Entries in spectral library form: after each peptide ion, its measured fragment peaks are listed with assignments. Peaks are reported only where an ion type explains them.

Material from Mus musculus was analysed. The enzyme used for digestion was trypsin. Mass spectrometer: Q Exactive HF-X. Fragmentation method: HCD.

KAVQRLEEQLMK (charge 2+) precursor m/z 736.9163
129.102	100	y1-H2O
130.086	46	y1-NH3
147.113	94	y1
260.143	8	y2-H2O
278.153	73	y2
391.236	21	y3
477.767	9	b8++
541.801	71	b9++
598.343	81	b10++
648.340	12	y5
663.863	35	b11++
672.867	19	y11++
728.408	43	prec-NH3++
825.493	17	b7
954.539	24	b8
1082.599	27	b9
1167.684	21	a10
1174.619	4	y9
1195.677	38	b10
1273.692	6	y10
1298.722	6	a11
1326.717	23	b11
1344.739	10	y11
Confidence in the match: 0.99

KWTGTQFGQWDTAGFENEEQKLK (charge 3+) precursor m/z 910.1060
260.198	20	y2
288.135	13	internal WT
298.155	21	b2-NH3
302.113	11	internal WD
315.182	14	b2
333.156	9	internal QFG
388.292	11	y3
403.164	7	internal WDT
416.228	10	b3
473.260	7	b4
515.245	9	internal EEQK
516.350	13	y4
556.291	10	b5-H2O
574.295	14	b5
582.795	11	y9++
611.308	29	y10++
645.392	13	y5
646.824	10	y11++
697.349	18	y12++
702.360	26	b6
718.838	13	b12++
849.422	30	b7
888.483	38	y7
1017.517	54	y8
1034.508	59	b9
1164.588	31	y9
1207.574	26	y21++
1221.609	100	y10
1292.645	49	y11
1300.620	19	y22++
1335.622	22	b11
1393.696	33	y12
1490.681	10	b13-NH3
1491.680	11	y13-NH3
1507.686	8	b13
1508.721	35	y13
1564.694	9	b14
1694.804	15	y14
Confidence in the match: 0.99

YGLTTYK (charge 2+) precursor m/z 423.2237
84.081	10	imm(K-NH3)
86.097	35	imm(L/I)
129.102	15	y1-H2O
136.076	100	imm(Y)
215.139	3	internal LT
221.092	8	b2
310.176	10	y2
411.223	5	y3
512.272	7	y4
625.353	4	y5
682.375	15	y6
Confidence in the match: 0.99

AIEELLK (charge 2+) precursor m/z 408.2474
84.081	13	imm(K-NH3)
86.097	100	imm(L/I)
129.102	31	y1-H2O
130.086	11	y1-NH3
147.113	22	y1
157.134	92	a2
185.129	15	b2
242.186	6	y2-H2O
259.093	11	internal EE
260.197	20	y2
354.165	5	internal IEE-H2O
372.177	15	internal IEE
373.281	8	y3
502.323	5	y4
613.355	6	y5-H2O
631.365	28	y5
651.370	4	b6-H2O
744.456	3	y6
Confidence in the match: 0.98